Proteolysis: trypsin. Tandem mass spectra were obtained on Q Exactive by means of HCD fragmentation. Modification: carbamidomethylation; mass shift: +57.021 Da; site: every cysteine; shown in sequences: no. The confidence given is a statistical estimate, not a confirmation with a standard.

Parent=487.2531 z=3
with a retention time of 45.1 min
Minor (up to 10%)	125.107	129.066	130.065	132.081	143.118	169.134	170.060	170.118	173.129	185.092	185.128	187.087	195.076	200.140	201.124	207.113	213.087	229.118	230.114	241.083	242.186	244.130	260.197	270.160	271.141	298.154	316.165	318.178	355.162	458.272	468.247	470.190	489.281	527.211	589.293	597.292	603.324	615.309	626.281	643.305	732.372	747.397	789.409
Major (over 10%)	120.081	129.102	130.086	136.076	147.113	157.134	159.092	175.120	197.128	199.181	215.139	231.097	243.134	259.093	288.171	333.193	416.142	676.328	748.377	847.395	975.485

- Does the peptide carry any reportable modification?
  Modifications to report: none.

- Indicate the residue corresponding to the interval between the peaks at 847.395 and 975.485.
  Measured gap 128.090 versus residue mass 128.095: a match to lysine (K).

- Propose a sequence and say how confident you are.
  1. LEEIKDENGVWK	0.99

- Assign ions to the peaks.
  129.102 -> y1-H2O, 130.086 -> y1-NH3, 147.113 -> y1, 159.092 -> imm(W), 215.139 -> a2, 243.134 -> b2, 271.141 -> int NGV, 316.165 -> y2-NH3, 333.193 -> y2, 416.142 -> int DENG, 489.281 -> y4, 603.324 -> y5, 732.372 -> y6, 847.395 -> y7, 975.485 -> y8

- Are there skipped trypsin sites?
  No cut occurred after K5, so the count is 1.